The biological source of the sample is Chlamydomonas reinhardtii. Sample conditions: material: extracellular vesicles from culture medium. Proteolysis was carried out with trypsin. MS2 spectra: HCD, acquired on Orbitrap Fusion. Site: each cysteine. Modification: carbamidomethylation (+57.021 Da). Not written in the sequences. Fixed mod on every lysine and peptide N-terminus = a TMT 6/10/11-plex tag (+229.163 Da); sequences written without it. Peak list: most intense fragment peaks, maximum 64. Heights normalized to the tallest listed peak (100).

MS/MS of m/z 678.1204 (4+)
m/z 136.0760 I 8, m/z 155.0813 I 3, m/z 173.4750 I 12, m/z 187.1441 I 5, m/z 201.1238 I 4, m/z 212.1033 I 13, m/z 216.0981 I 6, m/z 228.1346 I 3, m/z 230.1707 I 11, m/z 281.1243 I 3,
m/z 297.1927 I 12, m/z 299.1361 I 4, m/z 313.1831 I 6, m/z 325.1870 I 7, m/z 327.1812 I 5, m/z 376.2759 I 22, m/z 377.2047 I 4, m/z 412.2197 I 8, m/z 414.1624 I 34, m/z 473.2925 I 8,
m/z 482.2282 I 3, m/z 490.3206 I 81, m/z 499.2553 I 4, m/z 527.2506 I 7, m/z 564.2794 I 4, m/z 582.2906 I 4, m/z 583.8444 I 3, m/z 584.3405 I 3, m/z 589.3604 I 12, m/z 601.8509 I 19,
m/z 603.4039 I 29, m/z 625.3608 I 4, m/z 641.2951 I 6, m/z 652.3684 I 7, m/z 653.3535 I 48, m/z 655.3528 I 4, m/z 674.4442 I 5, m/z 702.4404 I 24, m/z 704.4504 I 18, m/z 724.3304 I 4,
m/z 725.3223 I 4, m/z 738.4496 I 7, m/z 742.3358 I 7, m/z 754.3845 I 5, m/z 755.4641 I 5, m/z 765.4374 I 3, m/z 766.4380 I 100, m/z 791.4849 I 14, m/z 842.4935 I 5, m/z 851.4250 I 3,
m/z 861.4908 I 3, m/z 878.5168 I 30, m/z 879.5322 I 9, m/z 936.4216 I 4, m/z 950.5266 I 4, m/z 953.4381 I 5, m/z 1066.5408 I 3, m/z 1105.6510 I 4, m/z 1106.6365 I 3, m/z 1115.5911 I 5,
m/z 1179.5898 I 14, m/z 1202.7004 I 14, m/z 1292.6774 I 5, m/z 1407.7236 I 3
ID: M[Oxidation]LYIPSNDLNTPGGISSTLNK - 99%
Modifications: oxidation on M1
Theoretical neutral mass: 2708.4461 Da
Matched intensity: 79%
Bond coverage: 15 of 20
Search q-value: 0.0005
From protein: Uncharacterized protein (CHLRE_07g321400v5, A0A2K3DJ22)
Organism: Chlamydomonas reinhardtii
Order taken from the database: L2-Y3, P5-S6, N7-D8, G13-I15
Fragment ions:
  136.0760 Imm-Y
  155.0813 int(PG)
  201.1238 int(IS)
  212.1033 int(PGG)
  216.0981 int(NT)
  228.1346 int(LN)
  230.1707 tag ion
  281.1243 int(PSN-H2O)
  299.1361 int(PSN)
  325.1870 int(PGGI)
  376.2759 y1+
  377.2047 b1+
  412.2197 int(IPSN)
  414.1624 int(PSND)
  473.2925 y2-NH3+
  490.3206 y2+
  499.2553 int(PGGISS)
  527.2506 int(PSNDL)
  601.8509 y10++
  603.4039 y3+
  625.3608 a3+
  652.3684 y11++
  653.3535 b3+
  702.4404 b4-CH4SO+
  704.4504 y4+
  766.4380 b4+
  791.4849 y5+
  861.4908 y6-NH3+
  878.5168 y6+
  950.5266 b6+
  1105.6510 y9+
  1115.5911 b8-CH4SO+
  1179.5898 b8+
  1202.7004 y10+
  1292.6774 b9+